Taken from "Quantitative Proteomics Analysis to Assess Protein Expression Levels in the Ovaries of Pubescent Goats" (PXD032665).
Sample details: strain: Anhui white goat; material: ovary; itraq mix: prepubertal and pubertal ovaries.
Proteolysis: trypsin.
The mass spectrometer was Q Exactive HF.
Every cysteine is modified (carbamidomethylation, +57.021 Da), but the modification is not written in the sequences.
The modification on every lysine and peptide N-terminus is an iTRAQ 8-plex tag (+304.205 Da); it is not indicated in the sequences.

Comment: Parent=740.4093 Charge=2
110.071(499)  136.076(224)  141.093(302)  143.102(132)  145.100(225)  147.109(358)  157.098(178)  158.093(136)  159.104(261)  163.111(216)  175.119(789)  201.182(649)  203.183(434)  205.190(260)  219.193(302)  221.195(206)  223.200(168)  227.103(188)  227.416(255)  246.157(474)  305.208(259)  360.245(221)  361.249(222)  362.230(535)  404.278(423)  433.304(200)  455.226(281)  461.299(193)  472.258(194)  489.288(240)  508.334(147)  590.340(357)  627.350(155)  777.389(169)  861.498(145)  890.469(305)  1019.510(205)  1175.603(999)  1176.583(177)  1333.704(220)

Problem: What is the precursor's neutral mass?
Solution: Evaluating 2 × (m/z − 1.00728) gives 1478.804 Da.

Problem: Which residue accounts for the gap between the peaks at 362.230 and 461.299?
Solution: Between the peaks lies a gap of 99.069, matching valine (V), for which the residue mass is 99.068.

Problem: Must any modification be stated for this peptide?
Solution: None.

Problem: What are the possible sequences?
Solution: GVEITGFPEAR (confident)

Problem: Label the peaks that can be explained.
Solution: 175.119 y1 | 246.157 y2 | 472.258 y4 | 777.389 y7 | 890.469 y8 | 1019.510 y9 | 362.230 b1 | 461.299 b2 | 590.340 b3 | 861.498 b6 | 158.093 y1-NH3 | 455.226 y4-NH3 | 433.304 a2